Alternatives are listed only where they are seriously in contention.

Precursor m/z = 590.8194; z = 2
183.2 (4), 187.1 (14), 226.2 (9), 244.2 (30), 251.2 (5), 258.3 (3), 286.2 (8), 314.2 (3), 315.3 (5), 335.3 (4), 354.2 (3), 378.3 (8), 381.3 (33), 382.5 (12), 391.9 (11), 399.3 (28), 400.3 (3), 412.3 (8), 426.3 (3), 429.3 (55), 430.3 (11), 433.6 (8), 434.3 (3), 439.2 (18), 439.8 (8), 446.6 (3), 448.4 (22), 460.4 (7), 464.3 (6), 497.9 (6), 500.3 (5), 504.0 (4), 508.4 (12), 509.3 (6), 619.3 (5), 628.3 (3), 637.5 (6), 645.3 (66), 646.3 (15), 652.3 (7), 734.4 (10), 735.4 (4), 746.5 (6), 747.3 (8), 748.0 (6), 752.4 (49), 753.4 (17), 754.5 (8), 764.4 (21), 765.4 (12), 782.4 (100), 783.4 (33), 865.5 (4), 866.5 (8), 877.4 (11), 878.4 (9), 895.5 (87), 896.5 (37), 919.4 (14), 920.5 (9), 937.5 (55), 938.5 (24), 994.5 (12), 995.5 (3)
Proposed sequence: K[Carboxymethyl]VIHTDNAPK [moderate]
Assignments: y2+ 244.2; y3+ 315.3; y4+ 429.3; y6+ 645.3; y7+ 782.4; y7++ 391.9; y8+ 895.5; y8++ 448.4; y9+ 994.5; y9++ 497.9; b2+ 286.2; b3+ 399.3; b5+ 637.5; b6+ 752.4; b7+ 866.5; b8+ 937.5; y2-H2O+ 226.2; y4-NH3+ 412.3; y6-NH3+ 628.3; y7-H2O+ 764.4; y8-H2O+ 877.4; y8-H2O++ 439.2; b3-H2O+ 381.3; b5-H2O+ 619.3; b6-H2O+ 734.4; b8-H2O+ 919.4; a2+ 258.3; a4+ 508.4; b3-H2O+ isotope 382.5; b3+ isotope 400.3; y4+ isotope 430.3; y6+ isotope 646.3; b6+ isotope 753.4; y7+ isotope 783.4; y8+ isotope 896.5; b8+ isotope 938.5; y9+ isotope 995.5

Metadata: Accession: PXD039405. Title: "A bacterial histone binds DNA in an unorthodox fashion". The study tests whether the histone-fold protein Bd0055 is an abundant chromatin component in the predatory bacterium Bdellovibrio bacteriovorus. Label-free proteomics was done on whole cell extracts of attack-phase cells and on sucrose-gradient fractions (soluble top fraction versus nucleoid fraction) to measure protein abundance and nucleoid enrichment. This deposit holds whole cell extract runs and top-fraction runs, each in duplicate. Sample conditions: organism: Bdellovibrio bacteriovorus; material: cells; extract: sucrose gradient top fraction (soluble cytosolic proteins); method: LTQ Orbitrap Velos, CID, 120 min stepped gradient. Digest: trypsin. Note that fragmentation was by CID. Expect fragment mass errors of up to 0.5 m/z.